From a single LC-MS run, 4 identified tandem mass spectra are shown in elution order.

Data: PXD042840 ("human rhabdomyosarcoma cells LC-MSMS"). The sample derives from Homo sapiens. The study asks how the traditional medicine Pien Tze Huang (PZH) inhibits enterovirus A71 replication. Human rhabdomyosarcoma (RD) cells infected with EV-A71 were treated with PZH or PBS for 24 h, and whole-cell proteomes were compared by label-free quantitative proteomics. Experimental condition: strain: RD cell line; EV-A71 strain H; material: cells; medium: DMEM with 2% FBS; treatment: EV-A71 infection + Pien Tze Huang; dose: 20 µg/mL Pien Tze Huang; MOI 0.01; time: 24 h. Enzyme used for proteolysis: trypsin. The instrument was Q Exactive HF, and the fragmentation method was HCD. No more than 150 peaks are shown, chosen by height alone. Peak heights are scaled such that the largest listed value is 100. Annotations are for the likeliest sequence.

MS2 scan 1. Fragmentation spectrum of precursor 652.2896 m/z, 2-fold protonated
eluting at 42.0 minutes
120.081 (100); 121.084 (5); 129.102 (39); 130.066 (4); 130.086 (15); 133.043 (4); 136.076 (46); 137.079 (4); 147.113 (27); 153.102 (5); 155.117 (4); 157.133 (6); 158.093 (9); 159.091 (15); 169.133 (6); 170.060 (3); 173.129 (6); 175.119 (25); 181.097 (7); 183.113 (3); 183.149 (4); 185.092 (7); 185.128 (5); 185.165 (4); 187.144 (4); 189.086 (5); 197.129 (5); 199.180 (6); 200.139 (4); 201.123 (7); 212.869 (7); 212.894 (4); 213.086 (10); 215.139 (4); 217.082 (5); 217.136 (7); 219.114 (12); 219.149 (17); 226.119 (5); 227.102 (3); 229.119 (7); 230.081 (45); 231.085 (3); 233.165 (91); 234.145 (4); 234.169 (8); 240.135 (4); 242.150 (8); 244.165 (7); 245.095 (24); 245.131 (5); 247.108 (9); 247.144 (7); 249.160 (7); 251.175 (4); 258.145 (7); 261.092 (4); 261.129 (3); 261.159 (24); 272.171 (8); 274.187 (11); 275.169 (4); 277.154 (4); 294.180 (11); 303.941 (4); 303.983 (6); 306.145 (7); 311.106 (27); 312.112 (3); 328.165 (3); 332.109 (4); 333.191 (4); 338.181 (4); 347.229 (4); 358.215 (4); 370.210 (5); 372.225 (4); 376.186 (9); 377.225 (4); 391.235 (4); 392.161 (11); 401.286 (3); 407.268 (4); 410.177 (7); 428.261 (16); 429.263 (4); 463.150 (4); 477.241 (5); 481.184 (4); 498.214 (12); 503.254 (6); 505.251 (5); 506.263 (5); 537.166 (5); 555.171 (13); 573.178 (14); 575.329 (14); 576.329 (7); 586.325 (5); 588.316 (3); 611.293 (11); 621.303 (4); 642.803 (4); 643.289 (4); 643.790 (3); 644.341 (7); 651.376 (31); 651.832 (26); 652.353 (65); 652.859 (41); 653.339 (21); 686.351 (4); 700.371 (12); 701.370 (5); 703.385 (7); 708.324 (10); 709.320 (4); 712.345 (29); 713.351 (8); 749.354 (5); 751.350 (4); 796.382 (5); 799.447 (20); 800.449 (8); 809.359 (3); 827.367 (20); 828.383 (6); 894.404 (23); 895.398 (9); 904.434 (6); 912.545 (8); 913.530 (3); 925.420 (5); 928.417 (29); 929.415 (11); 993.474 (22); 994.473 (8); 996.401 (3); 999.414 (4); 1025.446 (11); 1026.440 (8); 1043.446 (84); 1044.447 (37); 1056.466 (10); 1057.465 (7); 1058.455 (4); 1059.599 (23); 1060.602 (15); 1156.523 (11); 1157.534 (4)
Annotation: 147.11 y1 +K; 377.23 y3 +MV; 506.26 y4 +E; 708.32 y6 +SD; 894.40 y7 +W; 993.47 y8 +V; 311.11 b2 +YM[Oxidation]; 410.18 b3 +V; 129.10 y1-H2O; 130.09 y1-NH3; 247.11 b2-CH4SO; 392.16 b3-H2O; 643.29 precursor-H2O++; 136.08 Y immonium; 159.09 W immonium; 137.08 Y immonium 13C; 312.11 b2 13C; 643.79 precursor-H2O++ 13C; 994.47 y8 13C
Shortlist: {"YM[Oxidation]VWSDEMVK": "99%"}
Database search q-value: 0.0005
Apparently also in the isolation window: PM[Oxidation]FIVNTNVPR, 2+, precursor 652.35. Ions: 175.12 y1; 245.10 b2; 272.17 y2; 505.25 b4; 700.37 y6; 799.45 y7; 1059.60 y9

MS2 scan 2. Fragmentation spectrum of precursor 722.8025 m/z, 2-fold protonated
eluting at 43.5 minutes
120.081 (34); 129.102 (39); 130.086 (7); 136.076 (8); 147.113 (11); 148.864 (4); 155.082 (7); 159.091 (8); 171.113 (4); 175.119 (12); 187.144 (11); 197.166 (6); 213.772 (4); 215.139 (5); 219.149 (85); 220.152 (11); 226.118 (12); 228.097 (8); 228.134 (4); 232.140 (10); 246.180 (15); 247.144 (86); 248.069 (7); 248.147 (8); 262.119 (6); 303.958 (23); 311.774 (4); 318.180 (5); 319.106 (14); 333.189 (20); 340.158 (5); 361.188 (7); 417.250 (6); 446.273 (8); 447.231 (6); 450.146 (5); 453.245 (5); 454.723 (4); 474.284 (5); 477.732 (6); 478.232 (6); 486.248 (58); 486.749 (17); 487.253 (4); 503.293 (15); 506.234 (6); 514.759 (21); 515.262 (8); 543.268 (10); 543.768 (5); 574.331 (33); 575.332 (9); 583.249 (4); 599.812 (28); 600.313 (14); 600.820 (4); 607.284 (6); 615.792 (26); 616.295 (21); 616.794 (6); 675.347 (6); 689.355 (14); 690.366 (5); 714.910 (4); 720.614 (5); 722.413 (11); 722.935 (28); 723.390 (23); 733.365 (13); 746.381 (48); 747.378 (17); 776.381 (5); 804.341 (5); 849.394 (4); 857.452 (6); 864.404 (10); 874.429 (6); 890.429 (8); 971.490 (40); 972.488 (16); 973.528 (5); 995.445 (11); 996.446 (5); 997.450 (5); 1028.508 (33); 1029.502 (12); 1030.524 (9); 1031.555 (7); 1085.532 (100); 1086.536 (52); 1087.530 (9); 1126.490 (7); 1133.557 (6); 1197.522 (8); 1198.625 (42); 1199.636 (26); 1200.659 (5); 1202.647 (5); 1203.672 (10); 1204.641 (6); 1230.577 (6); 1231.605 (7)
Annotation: 175.12 y1 +R; 733.37 y6; 864.40 y7 +M; 995.45 y8 +M; 1126.49 y9 +M; 1197.52 y10 +A; 248.07 b2 +SC[Carbamidomethyl]; 319.11 b3 +A; 450.15 b4 +M; 996.45 y8 13C; 997.45 y8 13C2
Shortlist: {"SC[Carbamidomethyl]AMMMGC[Carbamidomethyl]VIER": "90%"}
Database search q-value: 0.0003

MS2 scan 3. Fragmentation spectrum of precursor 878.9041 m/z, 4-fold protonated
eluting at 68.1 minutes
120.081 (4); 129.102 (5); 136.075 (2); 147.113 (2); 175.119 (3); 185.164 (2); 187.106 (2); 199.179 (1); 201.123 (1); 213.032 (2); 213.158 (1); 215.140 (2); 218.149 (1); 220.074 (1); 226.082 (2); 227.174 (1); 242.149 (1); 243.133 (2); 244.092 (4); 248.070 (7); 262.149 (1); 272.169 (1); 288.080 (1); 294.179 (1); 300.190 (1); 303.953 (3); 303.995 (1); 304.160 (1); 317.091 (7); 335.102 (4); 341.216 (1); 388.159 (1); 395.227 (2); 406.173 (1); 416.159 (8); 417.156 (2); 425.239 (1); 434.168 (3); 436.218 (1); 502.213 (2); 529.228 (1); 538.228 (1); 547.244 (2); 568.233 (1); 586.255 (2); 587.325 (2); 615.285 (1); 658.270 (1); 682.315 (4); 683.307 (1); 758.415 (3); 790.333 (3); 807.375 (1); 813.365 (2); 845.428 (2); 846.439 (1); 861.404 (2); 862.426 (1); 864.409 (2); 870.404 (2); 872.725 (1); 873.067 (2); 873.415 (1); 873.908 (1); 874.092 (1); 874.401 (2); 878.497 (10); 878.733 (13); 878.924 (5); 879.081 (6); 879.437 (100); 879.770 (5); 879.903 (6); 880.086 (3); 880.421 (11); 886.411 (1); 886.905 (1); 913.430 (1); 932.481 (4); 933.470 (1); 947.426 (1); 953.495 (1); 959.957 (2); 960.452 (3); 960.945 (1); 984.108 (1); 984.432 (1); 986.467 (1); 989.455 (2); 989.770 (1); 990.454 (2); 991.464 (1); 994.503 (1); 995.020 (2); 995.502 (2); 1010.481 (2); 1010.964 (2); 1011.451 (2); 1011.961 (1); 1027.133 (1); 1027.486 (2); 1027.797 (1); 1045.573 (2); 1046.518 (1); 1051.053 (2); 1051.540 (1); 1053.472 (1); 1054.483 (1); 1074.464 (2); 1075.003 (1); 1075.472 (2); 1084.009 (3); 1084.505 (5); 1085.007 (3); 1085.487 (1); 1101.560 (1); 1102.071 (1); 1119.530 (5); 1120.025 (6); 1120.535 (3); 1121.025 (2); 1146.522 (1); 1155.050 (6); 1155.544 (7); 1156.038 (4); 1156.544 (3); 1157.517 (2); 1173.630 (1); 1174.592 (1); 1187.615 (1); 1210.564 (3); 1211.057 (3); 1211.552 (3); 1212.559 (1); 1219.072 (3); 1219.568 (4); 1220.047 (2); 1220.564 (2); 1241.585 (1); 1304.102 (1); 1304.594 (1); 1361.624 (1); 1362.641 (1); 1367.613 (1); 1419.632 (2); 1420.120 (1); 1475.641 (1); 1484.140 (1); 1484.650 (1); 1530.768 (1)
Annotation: 147.11 y1 +K; 218.15 y2 +A; 682.32 y6; 813.37 y7 +M; 1074.46 y9 +FN; 1367.61 y12 +GHV; 959.96 y17++; 1010.48 y18++ +T; 1084.01 y19++ +F; 1119.53 y20++ +A; 1155.05 y21++ +A; 1219.07 y22++ +Q; 1304.10 y24++ +GL; 1361.62 y25++ +D; 989.46 y27+++ +ED; 1027.13 y28+++ +I; 248.07 b2 +SC[Carbamidomethyl]; 335.10 b3 +S; 434.17 b4 +V; 547.24 b5 +I; 1220.05 b23++; 129.10 y1-H2O; 201.12 y2-NH3; 568.23 y5-NH3; 529.23 y9-NH3++; 1075.00 y19-H2O++; 1146.52 y21-NH3++; 1210.56 y22-NH3++; 317.09 b3-H2O; 416.16 b4-H2O; 1475.64 b14-H2O; 220.07 a2; 406.17 a4; 874.40 precursor-H2O++++; 185.16 internal VI-CO; 187.11 internal SV; 213.16 internal VI; 215.14 internal IE-CO; 242.15 internal LQ; 243.13 internal IE; 288.08 internal DDG; 300.19 internal SVI; 120.08 F immonium; 960.45 y17++ 13C; 960.95 y17++ 13C2; 1075.47 y9 13C; 1084.51 y19++ 13C; 1085.01 y19++ 13C2; 1120.03 y20++ 13C; 1120.54 y20++ 13C2; 1155.54 y21++ 13C; 1156.04 y21++ 13C2; 1156.54 y21++ 13C3; 1211.06 y22-NH3++ 13C; 1211.55 y22-NH3++ 13C2; 1219.57 y22++ 13C; 1304.59 y24++ 13C
Shortlist: {"SC[Carbamidomethyl]SVIEDDGLQAAFTTAHELGHVFNMPHDDAK": "99%"}
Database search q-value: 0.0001

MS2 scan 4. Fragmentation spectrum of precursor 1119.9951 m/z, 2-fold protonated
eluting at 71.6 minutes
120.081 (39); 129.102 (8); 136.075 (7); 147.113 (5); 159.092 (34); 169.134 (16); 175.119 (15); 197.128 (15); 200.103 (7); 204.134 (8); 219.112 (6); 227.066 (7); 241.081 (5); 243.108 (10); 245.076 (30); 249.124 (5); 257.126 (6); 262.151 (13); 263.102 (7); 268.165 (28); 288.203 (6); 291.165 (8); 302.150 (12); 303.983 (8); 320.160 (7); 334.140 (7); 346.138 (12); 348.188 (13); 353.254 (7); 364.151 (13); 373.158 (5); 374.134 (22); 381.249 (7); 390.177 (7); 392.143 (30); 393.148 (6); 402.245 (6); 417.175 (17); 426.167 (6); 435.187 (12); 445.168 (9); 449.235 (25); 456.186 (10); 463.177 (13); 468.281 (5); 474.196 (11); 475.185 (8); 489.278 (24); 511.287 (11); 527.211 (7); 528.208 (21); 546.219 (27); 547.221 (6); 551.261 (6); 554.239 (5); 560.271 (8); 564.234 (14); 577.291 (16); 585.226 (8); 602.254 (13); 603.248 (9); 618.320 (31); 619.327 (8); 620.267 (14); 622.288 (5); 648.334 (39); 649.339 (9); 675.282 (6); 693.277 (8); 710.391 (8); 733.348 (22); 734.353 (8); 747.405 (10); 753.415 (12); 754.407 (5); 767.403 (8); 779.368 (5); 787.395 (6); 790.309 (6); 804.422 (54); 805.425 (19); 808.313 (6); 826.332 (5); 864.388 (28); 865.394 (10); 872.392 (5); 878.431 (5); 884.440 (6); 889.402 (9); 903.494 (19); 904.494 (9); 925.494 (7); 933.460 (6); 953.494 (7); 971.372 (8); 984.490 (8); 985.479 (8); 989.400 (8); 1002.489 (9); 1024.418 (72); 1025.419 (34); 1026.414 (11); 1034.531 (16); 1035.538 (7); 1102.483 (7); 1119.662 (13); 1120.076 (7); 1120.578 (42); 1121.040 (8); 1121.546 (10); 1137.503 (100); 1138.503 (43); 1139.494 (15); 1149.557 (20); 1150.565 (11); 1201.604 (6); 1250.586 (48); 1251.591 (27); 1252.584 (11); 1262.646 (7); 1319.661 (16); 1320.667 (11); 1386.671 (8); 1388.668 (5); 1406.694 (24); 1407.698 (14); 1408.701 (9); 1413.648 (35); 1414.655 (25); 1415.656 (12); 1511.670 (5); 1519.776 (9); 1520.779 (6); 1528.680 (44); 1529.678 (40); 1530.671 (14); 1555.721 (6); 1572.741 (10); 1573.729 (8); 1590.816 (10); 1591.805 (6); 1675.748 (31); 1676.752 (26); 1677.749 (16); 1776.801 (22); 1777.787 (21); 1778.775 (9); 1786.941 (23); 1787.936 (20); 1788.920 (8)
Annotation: 175.12 y1 +R; 288.20 y2 +L; 402.25 y3 +N; 489.28 y4 +S; 618.32 y5 +E; 733.35 y6 +D; 864.39 y7 +M; 1024.42 y8 +C[Carbamidomethyl]; 1137.50 y9 +L; 1250.59 y10 +I; 1413.65 y11 +Y; 1528.68 y12 +D; 1675.75 y13 +F; 1776.80 y14 +T; 245.08 b2 +ED; 392.14 b3 +F; 463.18 b4 +A; 564.23 b5 +T; 826.33 b7 +FD; 1102.48 b9 +YI; 227.07 b2-H2O; 374.13 b3-H2O; 445.17 b4-H2O; 546.22 b5-H2O; 808.31 b7-H2O; 971.37 b8-H2O; 364.15 a3; 435.19 a4; 219.11 internal FA; 249.12 internal TF; 263.10 internal DF; 302.15 internal FAT-H2O; 320.16 internal FAT; 334.14 internal DFA; 426.17 internal FDY; 527.21 internal TFDY; 120.08 F immonium; 136.08 Y immonium; 393.15 b3 13C; 547.22 b5-H2O 13C; 619.33 y5 13C; 734.35 y6 13C; 865.39 y7 13C; 1025.42 y8 13C; 1026.41 y8 13C2; 1138.50 y9 13C; 1251.59 y10 13C; 1414.66 y11 13C; 1415.66 y11 13C2; 1529.68 y12 13C; 1530.67 y12 13C2; 1676.75 y13 13C; 1677.75 y13 13C2
Shortlist: {"EDFATFDYILC[Carbamidomethyl]MDESNLR": "99%"}
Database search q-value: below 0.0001